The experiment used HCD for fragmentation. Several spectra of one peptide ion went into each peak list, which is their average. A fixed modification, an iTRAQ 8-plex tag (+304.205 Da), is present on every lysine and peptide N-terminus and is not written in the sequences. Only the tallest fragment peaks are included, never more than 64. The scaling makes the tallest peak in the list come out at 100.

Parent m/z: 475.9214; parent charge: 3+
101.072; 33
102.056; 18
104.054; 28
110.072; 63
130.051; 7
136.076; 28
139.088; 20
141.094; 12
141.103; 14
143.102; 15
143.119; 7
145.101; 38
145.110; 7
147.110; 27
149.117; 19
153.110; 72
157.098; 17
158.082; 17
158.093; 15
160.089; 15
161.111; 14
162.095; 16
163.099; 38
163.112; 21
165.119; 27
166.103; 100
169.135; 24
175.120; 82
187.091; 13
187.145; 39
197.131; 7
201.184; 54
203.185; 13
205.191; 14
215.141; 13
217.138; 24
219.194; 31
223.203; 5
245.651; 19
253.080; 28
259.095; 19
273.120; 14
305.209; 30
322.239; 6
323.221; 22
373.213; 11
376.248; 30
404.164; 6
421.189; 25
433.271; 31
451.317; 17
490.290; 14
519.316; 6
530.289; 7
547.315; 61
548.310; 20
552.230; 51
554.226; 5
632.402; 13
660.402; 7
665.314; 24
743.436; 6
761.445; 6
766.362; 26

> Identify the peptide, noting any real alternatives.
QGGITLMMDR
P(correct): 99%

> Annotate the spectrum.
175.120 = y_1, 547.315 = b_3, 552.230 = y_4, 101.072 = Q immonium, 433.271 = b_1, 305.209 = cleaved tag, 104.054 = M immonium, 766.362 = y_6, 421.189 = y_3, 665.314 = y_5, 548.310 = b_3+i, 158.093 = y_1-NH3, 273.120 = y_2-NH3, 490.290 = b_2, 632.402 = a_4, 660.402 = b_4, 530.289 = b_3-NH3, 743.436 = b_5-H2O, 519.316 = a_3, 404.164 = y_3-NH3, 761.445 = b_5